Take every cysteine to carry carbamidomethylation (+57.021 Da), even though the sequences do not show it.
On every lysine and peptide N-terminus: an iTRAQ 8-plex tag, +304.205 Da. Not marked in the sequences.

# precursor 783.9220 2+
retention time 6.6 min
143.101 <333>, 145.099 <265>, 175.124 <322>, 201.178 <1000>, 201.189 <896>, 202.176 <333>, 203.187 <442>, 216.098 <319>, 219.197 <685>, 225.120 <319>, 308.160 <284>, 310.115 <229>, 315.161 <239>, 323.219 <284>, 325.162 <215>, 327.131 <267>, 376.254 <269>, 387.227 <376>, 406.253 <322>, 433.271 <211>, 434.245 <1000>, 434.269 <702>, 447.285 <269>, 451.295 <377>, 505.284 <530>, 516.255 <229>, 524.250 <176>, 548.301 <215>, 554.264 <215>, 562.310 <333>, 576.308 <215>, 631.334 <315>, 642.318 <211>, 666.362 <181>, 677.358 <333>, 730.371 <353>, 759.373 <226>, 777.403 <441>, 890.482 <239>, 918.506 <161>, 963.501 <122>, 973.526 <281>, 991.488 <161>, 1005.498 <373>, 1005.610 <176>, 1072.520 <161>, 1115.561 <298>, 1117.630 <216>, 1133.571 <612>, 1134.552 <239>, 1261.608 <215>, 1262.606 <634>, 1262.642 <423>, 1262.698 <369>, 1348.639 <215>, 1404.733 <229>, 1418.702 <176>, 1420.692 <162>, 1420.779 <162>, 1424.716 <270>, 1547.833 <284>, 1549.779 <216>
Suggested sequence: EQSQLTATQTR (near certain)
Modified residues: only the fixed ones | Elemental formula: C57[13C]7H111N20[15N]O24 | Theoretical neutral mass: 1565.8316 Da | Precursor mass error: -1.4 ppm | Matched intensity: 17% | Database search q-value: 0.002 | Protein match: Pre-mRNA-processing-splicing factor 8 (Prpf8, G3V6H2) | Position in protein: 2035-2045 | Organism: Rattus norvegicus
Assignments:
576.308  y5
677.358  y6
918.506  y8
1133.571  y10
562.310  b2
777.403  b4
890.482  b5
1115.561  y10-H2O
631.334  b3-H2O
973.526  b6-H2O
406.253  a1

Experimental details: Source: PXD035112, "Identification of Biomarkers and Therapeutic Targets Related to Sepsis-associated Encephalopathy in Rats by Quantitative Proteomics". Sample origin: Rattus norvegicus. Whole brains (3 pooled per tube) lysed in SDS buffer, reduced, alkylated, trypsin digested, iTRAQ 8-plex labelled, high-pH reversed-phase fractionated into 12 fractions, nano-LC C18 with data-dependent acquisition on a TripleTOF 5600. Sample conditions: strain: Sprague-Dawley; material: whole brain tissue; time: 24 h after surgery; mixed groups: cecal ligation and puncture sepsis and sham surgery. The digest was prepared with trypsin. Source instrument: TripleTOF 5600.